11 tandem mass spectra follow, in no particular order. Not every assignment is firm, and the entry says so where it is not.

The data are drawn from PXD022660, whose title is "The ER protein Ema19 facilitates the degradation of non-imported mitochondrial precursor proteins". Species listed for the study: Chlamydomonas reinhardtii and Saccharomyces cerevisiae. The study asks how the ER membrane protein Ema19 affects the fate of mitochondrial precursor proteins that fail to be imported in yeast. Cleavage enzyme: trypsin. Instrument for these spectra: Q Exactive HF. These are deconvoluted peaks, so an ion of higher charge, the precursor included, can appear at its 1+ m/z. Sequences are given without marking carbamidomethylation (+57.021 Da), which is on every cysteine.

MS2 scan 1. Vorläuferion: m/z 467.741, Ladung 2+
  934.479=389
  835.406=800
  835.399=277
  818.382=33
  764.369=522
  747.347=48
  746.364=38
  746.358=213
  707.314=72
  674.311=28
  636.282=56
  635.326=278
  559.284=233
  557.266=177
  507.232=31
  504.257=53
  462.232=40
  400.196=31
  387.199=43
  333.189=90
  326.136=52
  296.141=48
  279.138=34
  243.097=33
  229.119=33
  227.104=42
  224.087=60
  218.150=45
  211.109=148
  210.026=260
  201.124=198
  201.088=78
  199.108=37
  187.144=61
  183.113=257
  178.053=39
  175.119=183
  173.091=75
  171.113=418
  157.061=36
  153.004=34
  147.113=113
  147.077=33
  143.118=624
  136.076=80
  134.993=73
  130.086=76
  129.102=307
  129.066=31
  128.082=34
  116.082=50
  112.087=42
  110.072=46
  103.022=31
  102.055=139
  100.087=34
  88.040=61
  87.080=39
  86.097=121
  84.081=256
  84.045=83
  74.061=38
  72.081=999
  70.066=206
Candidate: VAENW[+31.9898]RK
Certainty: fairly high
Calculated mass: 933.4668 Da
Protein match: Large ribosomal subunit protein eL32 (RPL32, P38061)
Assignments: {"y1": 147.113, "y4": 635.326, "y5": 764.369, "y6": 835.406, "b2": 171.113, "y1-H2O": 129.102, "y1-NH3": 130.086, "y3-NH3": 504.257, "y5-H2O": 746.358, "y5-NH3": 747.347, "y6-NH3": 818.382, "a2": 143.118, "prec": 934.479, "int(AE-CO)": 173.091, "int(AE)": 201.088, "immonium V": 72.081, "immonium E-H2O": 84.045, "immonium K-NH3": 84.081, "immonium E": 102.055, "immonium R-NH3": 112.087}

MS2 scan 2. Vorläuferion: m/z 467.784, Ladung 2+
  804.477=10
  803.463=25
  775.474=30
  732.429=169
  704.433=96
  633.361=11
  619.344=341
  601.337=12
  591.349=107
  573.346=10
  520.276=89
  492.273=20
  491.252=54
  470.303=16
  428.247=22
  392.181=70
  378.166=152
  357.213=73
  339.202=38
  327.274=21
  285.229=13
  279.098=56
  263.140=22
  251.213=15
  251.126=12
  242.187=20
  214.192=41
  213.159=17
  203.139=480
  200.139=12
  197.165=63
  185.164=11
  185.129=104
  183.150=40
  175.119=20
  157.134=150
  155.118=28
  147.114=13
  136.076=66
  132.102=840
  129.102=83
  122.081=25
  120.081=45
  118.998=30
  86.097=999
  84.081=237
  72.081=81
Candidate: KLDYVLAL
Certainty: high
Calculated mass: 933.5535 Da
Termini: one end was not made by the enzyme
Assignments: {"y1": 132.102, "y2": 203.139, "b2": 242.187, "b3": 357.213, "b4": 520.276, "b5": 619.344, "b6": 732.429, "b7": 803.463, "y2-H2O": 185.129, "b3-H2O": 339.202, "b5-H2O": 601.337, "a2": 214.192, "a5": 591.349, "a6": 704.433, "a7": 775.474, "int(VL-CO)": 185.164, "int(VL)": 213.159, "int(YV)": 263.140, "int(DY)": 279.098, "int(DYV)": 378.166, "int(LDY)": 392.181, "int(LDYV)": 491.252, "immonium V": 72.081, "immonium K-NH3": 84.081, "immonium L/I": 86.097, "immonium Y": 136.076}

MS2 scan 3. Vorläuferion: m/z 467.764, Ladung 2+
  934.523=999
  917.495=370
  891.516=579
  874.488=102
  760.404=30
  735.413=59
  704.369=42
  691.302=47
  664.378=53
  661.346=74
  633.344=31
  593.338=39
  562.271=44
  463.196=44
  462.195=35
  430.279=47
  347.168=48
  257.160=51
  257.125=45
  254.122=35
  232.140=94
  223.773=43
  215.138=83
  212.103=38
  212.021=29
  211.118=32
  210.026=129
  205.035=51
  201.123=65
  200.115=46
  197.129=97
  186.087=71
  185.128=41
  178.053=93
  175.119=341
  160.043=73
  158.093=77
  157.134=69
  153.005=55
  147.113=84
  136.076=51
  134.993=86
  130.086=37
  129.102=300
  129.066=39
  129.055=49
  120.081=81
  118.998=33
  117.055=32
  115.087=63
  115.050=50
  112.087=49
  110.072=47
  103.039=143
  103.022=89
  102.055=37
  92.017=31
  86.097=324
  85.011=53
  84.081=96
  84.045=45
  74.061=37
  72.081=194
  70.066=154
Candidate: [+43.0058]-RAAYGVVR
Certainty: medium
Assignments: {"y1": 175.119, "y4": 430.279, "y5": 593.338, "y6": 664.378, "y7": 735.413, "b1": 200.115, "b5": 562.271, "b6": 661.346, "b7": 760.404, "y1-NH3": 158.093, "y2-NH3": 257.160, "b2-NH3": 254.122, "a6": 633.344, "prec": 934.523, "immonium V": 72.081, "immonium R-NH3": 112.087, "immonium Y": 136.076}

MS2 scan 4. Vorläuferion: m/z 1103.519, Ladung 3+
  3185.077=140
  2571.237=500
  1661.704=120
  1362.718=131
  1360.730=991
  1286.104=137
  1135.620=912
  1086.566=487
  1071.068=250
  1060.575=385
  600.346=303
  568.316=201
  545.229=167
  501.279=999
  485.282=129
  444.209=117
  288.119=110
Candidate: FGASEASSPYGQSMLDM[+15.9949]TAPQPTSHIVPTQR selected as M+1
Certainty: very low
Close rivals: FGASEASSPYGQSM[+15.9949]LDMTAPQPTSHIVPTQR selected as M+1, very low
Assignments (best match): {"y4": 501.279, "y5": 600.346, "y10": 1135.620, "y10²⁺": 568.316, "y12": 1360.730, "y23": 2571.237, "y23²⁺": 1286.104, "b6-H2O": 545.229, "int(ASE)": 288.119}

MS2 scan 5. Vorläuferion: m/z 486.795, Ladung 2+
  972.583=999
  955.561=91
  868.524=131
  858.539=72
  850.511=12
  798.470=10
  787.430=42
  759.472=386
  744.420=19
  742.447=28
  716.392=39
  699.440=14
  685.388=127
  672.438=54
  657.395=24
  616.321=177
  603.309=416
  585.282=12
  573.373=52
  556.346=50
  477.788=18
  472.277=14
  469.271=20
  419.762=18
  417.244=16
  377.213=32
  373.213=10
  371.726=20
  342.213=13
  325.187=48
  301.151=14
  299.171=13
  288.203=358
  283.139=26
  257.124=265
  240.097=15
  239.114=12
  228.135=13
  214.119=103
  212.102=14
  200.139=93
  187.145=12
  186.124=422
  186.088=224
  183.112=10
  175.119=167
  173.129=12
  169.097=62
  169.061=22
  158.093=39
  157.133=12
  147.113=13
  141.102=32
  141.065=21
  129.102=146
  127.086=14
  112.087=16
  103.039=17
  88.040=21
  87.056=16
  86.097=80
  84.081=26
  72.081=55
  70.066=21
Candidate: NVSVK[+28.0313]EIR
Certainty: fairly high
Calculated mass: 971.5764 Da
Protein match: Elongation factor 1-alpha (TEF1, P02994)
Assignments: {"y1": 175.119, "y2": 288.203, "y3": 417.244, "y4": 573.373, "y5": 672.438, "y6": 759.472, "y7": 858.539, "b2": 214.119, "b3": 301.151, "b5": 556.346, "b6": 685.388, "b7": 798.470, "y1-NH3": 158.093, "y6-NH3": 742.447, "y6-NH3²⁺": 371.726, "b3-H2O": 283.139, "a1": 87.056, "a2": 186.124, "a6": 657.395, "prec-H2O²⁺": 477.788, "prec": 972.583, "int(SVK[+28.0313]E)": 472.277, "immonium V": 72.081, "immonium L/I": 86.097, "immonium R-NH3": 112.087}

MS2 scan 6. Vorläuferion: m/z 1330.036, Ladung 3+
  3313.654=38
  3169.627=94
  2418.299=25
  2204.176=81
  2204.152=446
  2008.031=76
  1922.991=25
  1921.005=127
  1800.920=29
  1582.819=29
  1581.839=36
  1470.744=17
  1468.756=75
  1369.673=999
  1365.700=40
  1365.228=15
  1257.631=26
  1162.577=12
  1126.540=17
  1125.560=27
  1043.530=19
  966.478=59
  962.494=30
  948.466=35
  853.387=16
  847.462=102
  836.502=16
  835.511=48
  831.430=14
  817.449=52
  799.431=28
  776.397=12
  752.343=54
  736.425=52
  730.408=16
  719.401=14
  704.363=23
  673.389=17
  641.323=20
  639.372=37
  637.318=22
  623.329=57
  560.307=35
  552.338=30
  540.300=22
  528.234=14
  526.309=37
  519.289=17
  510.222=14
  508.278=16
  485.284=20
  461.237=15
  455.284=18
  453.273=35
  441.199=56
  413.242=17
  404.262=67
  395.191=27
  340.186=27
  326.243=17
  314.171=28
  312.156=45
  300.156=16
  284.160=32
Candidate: VLIEAFGSPEVDPVDTIPVSPLELVPFYDQSIDTKR selected as M+2
Certainty: high
Calculated mass: 3985.0612 Da
Protein match: Alpha-1,3-mannosyltransferase MNN1 (MNN1, P39106)
Assignments: {"y3": 404.262, "y4": 519.289, "y6": 719.401, "y7": 847.462, "y8": 962.494, "y9": 1125.560, "y11": 1369.673, "y12": 1468.756, "y13": 1581.839, "y16": 1921.005, "y17": 2008.031, "y19": 2204.152, "y21": 2418.299, "y24²⁺": 1365.228, "y28": 3169.627, "y30": 3313.654, "b3": 326.243, "b4": 455.284, "b6": 673.389, "b7": 730.408, "b8": 817.449, "b10": 1043.530, "b12": 1257.631, "b8-H2O": 799.431, "int(PVS)": 284.160, "int(VDP)": 312.156, "int(IEA)": 314.171, "int(PLE)": 340.186, "int(PEVD)": 441.199, "int(PLEL)": 453.273, "int(IEAF)": 461.237, "int(PLELV)": 552.338, "int(PEVDPV)": 637.318}

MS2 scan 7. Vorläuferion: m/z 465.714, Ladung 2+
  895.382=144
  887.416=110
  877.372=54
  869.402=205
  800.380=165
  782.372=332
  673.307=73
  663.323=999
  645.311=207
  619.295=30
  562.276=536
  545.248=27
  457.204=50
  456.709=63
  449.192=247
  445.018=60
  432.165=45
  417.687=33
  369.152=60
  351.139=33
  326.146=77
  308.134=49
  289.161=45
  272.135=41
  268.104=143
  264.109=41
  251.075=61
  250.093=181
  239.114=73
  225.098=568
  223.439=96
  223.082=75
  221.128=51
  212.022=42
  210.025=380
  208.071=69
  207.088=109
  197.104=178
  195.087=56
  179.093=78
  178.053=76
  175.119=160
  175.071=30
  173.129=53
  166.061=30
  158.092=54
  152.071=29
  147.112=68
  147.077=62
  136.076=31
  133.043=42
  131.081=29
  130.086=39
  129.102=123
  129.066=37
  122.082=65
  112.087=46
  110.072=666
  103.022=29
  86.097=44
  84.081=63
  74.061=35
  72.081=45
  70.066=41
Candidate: [+43.0058]-SHTLCNR
Certainty: fairly high
Calculated mass: 929.4137 Da
Assignments: {"y1": 175.119, "y2": 289.161, "y3": 449.192, "y4": 562.276, "y5": 663.323, "y6": 800.380, "b2": 268.104, "b3": 369.152, "y1-NH3": 158.092, "y2-NH3": 272.135, "y3-NH3": 432.165, "y4-NH3": 545.248, "y5-H2O": 645.311, "y6-H2O": 782.372, "b2-H2O": 250.093, "b3-H2O": 351.139, "prec-H2O²⁺": 456.709, "prec-NH3²⁺": 457.204, "int(HT)": 239.114, "immonium T": 74.061, "immonium L/I": 86.097, "immonium H": 110.072, "immonium R-NH3": 112.087, "immonium C(cam)": 133.043}

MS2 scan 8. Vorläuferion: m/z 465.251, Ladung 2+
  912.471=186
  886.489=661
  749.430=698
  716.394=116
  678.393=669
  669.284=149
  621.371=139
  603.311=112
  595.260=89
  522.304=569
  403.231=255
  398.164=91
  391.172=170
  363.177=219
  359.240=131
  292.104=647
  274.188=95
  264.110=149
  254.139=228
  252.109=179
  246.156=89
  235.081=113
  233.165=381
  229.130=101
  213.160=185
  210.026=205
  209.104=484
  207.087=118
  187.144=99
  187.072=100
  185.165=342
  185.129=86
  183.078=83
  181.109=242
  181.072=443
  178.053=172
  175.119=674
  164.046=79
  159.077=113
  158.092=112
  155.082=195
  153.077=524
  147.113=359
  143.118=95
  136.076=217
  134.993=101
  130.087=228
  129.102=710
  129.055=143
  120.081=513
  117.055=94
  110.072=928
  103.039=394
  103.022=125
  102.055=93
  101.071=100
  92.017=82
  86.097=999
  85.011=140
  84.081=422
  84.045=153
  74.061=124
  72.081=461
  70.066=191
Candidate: [+43.0058]-HAGVYIAR
Certainty: fairly high
Calculated mass: 928.4879 Da
Protein match: rRNA 2'-O-methyltransferase fibrillarin (NOP1, P15646)
Assignments: {"y1": 175.119, "y2": 246.156, "y3": 359.240, "y4": 522.304, "y5": 621.371, "y6": 678.393, "y7": 749.430, "b1": 181.072, "b2": 252.109, "y1-NH3": 158.092, "y2-NH3": 229.130, "a1": 153.077, "int(IA)": 185.129, "immonium V": 72.081, "immonium L/I": 86.097, "immonium H": 110.072, "immonium Y": 136.076}

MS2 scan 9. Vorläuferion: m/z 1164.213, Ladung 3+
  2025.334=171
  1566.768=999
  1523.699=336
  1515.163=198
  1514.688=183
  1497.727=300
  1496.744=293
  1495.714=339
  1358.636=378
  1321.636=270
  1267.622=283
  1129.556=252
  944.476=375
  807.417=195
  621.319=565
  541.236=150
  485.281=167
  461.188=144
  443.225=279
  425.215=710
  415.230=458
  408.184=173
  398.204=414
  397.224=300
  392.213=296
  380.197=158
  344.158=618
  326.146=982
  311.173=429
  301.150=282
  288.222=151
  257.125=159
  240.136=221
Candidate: AANSVSQDSSYTDFSFTIAGTAHNAHSVTQSASK selected as M+3
Certainty: fairly high
Calculated mass: 3486.5924 Da
Protein match: Multifunctional protein URA2 (URA2, P07259)
Assignments: {"y4": 392.213, "y6": 621.319, "y8": 807.417, "y9": 944.476, "y11": 1129.556, "y15": 1495.714, "y16": 1566.768, "b3": 257.125, "b4": 344.158, "b5": 443.225, "y29-NH3²⁺": 1514.688, "b4-H2O": 326.146, "b5-H2O": 425.215, "a5": 415.230, "int(NSV)": 301.150}

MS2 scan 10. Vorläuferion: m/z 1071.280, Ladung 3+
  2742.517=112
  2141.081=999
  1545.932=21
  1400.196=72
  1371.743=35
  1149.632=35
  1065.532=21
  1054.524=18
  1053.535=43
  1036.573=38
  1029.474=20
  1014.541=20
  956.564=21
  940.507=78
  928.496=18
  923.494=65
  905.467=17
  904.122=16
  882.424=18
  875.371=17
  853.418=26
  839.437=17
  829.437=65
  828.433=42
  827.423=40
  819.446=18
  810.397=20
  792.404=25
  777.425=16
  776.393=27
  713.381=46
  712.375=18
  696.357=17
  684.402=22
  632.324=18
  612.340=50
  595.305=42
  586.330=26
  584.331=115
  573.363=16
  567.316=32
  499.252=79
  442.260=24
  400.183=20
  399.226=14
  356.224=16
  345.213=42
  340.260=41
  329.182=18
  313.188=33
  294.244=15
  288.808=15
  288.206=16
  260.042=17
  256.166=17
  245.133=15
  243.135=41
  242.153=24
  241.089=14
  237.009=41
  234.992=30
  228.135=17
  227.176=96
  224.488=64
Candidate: IILEPSPFNENVALQGLLLLSAIKYEPTK selected as M+1
Certainty: fairly high
Calculated mass: 3209.7952 Da
Protein match: Clathrin heavy chain (CHC1, P22137)
Assignments: {"y3": 345.213, "y9": 1036.573, "y14": 1545.932, "y25": 2742.517, "b2": 227.176, "b3": 340.260}

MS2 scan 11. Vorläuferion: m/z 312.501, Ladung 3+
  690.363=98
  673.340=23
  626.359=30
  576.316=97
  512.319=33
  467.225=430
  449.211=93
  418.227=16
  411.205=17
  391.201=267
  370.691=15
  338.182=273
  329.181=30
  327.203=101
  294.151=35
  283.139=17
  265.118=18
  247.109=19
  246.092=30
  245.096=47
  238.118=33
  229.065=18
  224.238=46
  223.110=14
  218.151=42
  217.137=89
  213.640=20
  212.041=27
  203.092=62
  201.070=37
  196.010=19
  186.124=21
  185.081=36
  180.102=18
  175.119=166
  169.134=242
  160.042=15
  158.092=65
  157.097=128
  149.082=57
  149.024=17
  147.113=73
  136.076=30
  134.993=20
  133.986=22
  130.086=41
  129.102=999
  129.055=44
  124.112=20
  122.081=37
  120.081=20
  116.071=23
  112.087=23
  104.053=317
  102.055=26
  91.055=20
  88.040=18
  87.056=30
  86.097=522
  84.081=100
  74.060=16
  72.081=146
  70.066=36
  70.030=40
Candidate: LMNGKPM[+15.9949]K selected as M+1
Certainty: high
Calculated mass: 933.4776 Da
Protein match: Plasma membrane ATPase 1 (PMA1, P05030)
Assignments: {"y1": 147.113, "y1²⁺": 74.060, "y2": 294.151, "y3": 391.201, "y5": 576.316, "y6": 690.363, "y7²⁺": 411.205, "y1-H2O": 129.102, "y1-NH3": 130.086, "y3-CH4SO": 327.203, "y5-CH4SO": 512.319, "y6-NH3": 673.340, "a2": 217.137, "immonium P": 70.066, "immonium K-NH3": 84.081, "immonium L/I": 86.097, "immonium N": 87.056, "immonium M": 104.053}